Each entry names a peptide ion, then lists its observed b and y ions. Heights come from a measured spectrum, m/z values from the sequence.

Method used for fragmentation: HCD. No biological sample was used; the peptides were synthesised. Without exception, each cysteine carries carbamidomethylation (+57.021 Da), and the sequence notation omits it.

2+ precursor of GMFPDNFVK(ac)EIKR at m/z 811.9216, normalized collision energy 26
175.119 6 y1
189.069 8 b2
303.214 3 y2
336.138 6 b3
416.298 3 y3
538.317 6 y8^2
545.341 5 y4
595.830 3 y9^2
644.356 100 y10^2
715.446 9 y5
717.891 43 y11^2
783.411 1 y12^2
814.515 10 y6
908.397 1 b8
961.583 7 y7
1075.626 6 y8
1190.653 4 y9
1287.706 40 y10
1434.774 2 y11

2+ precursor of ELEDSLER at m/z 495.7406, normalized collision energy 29
175.119 25 y1
243.134 16 b2
252.642 3 y4^2
304.162 41 y2
374.677 1 y6^2
417.246 27 y3
431.219 3 y7^2
504.278 68 y4
619.305 96 y5
748.347 100 y6
861.431 6 y7

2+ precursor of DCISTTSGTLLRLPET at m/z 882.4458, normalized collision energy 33
120.066 1 y1
249.108 2 y2
276.065 100 b2
346.161 34 y3
389.149 21 b3
459.245 9 y4
476.181 10 b4
615.346 27 y5
728.430 17 y6
841.514 12 y7
942.562 10 y8
999.583 32 y9
1086.615 35 y10
1187.663 30 y11
1288.711 19 y12
1305.647 13 b12
1375.743 31 y13
1418.731 6 b13
1488.827 2 y14

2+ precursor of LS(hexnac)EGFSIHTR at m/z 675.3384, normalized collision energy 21
276.167 42 y2
404.203 46 b2
413.226 43 y3
473.741 64 y8^2
533.245 12 b3
613.342 65 y5
618.796 21 y9^2
817.432 100 y7
946.474 78 y8

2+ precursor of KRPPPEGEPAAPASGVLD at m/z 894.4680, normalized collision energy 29
247.129 21 y2
285.203 36 b2
346.197 1 y3
490.251 4 y5
494.764 1 b9^2
530.283 3 b10^2
565.801 18 b11^2
614.328 6 b12^2
649.846 12 b13^2
658.341 42 y7
693.362 13 b14^2
705.404 6 b6
721.873 53 b15^2
729.378 6 y8
771.407 100 b16^2
827.949 43 b17^2
891.468 24 b8
897.468 9 y10
988.521 1 b9
1059.558 12 b10
1083.532 1 y12
1130.595 55 b11
1298.685 6 b13
1385.717 2 b14
1442.739 3 b15
1503.733 4 y16

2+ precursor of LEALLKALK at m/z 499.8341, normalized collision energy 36
147.113 35 y1
243.134 100 b2
260.197 17 y2
286.710 2 y5^2
314.171 51 b3
331.234 33 y3
343.252 6 y6^2
378.771 15 y7^2
427.255 15 b4
443.292 5 y8^2
459.329 40 y4
572.413 47 y5
685.497 30 y6
739.471 17 b7
756.534 81 y7
885.577 27 y8